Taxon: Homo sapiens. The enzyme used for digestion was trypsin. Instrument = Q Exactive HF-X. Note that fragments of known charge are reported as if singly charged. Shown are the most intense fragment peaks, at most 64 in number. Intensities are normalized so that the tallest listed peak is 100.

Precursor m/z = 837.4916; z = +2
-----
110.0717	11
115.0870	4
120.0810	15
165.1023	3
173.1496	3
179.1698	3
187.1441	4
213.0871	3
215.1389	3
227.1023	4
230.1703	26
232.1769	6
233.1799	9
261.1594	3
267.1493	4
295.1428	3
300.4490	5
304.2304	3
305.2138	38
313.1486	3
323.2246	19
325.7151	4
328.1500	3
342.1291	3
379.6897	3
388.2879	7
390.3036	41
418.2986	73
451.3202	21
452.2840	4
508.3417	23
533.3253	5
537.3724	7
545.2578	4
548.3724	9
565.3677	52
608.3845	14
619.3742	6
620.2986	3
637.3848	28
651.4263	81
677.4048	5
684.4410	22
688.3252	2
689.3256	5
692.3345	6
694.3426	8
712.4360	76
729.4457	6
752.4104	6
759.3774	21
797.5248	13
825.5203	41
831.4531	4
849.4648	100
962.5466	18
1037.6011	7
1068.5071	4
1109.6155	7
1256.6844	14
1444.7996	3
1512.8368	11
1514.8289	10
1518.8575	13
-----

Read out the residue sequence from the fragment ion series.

Precursor m/z 837.4916 at 2+ works out to 1672.969 Da neutral mass.

y ladder (C-terminus first), start = water + proton (19.018):
y1 451.3202: +432.3024 = K(+304.21)
y2 508.3417: +57.0215 = G
y3 637.3848: +129.0431 = E
y4 752.4104: +115.0256 = D
y5 849.4648: +97.0544 = P
y6 962.5466: +113.0818 = L/I
y7 1109.6155: +147.0689 = F
y8 1256.6844: +147.0689 = F
Step from the last y ion to MH+: 417.29 = L/I with the terminal +304.21

The b ions, taken from the N-terminus, build up from a proton (1.007):
b1 418.2986: +417.2913 = L/I with the terminal +304.21
b2 565.3677: +147.0691 = F
b3 712.4360: +147.0683 = F
b4 825.5203: +113.0843 = L/I
b6 1037.6011: +212.0808 = a gap that may be D + P (this step gives no order)
The whole peptide (MH+ - H2O) lies 618.36 above the last b ion, matching a gap that may be K(+304.21) + W (this step gives no order)

Matched to (+304.21)-IFFLPDEGK(+304.21), 1672.969 Da calc. Caveat: nothing in these steps tells L from I.

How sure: 99%
Fragment matches: 120.0810 imm F | 213.0871 int(PD) | 261.1594 int(FL) | 267.1493 int(FF-CO) | 295.1428 int(FF) | 305.2138 tag ion | 342.1291 int(PDE) | 390.3036 a1 | 418.2986 b1 | 451.3202 y1 | 508.3417 y2 | 537.3724 a2 | 565.3677 b2 | 619.3742 y3-H2O | 637.3848 y3 | 684.4410 a3 | 712.4360 b3 | 752.4104 y4 | 797.5248 a4 | 825.5203 b4 | 831.4531 y5-H2O | 849.4648 y5 | 962.5466 y6 | 1037.6011 b6 | 1109.6155 y7 | 1256.6844 y8